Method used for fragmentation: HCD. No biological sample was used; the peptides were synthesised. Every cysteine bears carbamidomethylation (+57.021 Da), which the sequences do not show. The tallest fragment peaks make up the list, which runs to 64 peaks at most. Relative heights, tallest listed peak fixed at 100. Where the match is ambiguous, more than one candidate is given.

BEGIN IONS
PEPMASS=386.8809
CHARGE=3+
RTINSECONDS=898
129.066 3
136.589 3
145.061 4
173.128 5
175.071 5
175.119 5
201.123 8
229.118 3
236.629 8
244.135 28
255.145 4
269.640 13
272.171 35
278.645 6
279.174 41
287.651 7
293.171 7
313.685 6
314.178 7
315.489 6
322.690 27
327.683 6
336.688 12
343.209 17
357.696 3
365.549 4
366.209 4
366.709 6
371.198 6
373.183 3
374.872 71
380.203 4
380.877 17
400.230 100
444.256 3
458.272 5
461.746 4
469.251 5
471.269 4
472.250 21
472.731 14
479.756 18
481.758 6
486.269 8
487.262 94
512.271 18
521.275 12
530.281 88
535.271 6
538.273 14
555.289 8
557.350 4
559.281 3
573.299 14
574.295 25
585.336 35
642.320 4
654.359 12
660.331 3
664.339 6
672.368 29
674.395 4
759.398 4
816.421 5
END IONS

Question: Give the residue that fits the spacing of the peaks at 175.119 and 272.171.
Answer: The gap equals 97.052 and corresponds to proline (P), which has a residue mass of 97.053.

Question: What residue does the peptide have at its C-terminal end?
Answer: Arginine (R)

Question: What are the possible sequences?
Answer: {"VTRDLSSGAPR": 0.90}

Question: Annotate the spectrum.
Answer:
129.066: int. GA
136.589: y2²⁺
145.061: int. SG
173.128: a2
175.071: int. SS
175.119: y1
201.123: b2
229.118: int. DL
236.629: b4²⁺
244.135: y5²⁺
255.145: y2-NH3
272.171: y2
278.645: y6-H2O²⁺
287.651: y6²⁺
293.171: b5²⁺
327.683: b6-H2O²⁺
336.688: b6²⁺
343.209: y3
371.198: b7-H2O²⁺
373.183: int. TRD
380.203: b7²⁺
380.877: p-H2O³⁺
400.230: y4
444.256: a4
469.251: y5-H2O
472.250: b4
479.756: y9²⁺
486.269: int. TRDL
487.262: y5
521.275: y10-H2O²⁺
530.281: y10²⁺
574.295: y6
585.336: b5
654.359: b6-H2O
672.368: b6
759.398: b7
816.421: b8

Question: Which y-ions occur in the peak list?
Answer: y1, y2, y3, y4, y5, y6, y9 and y10.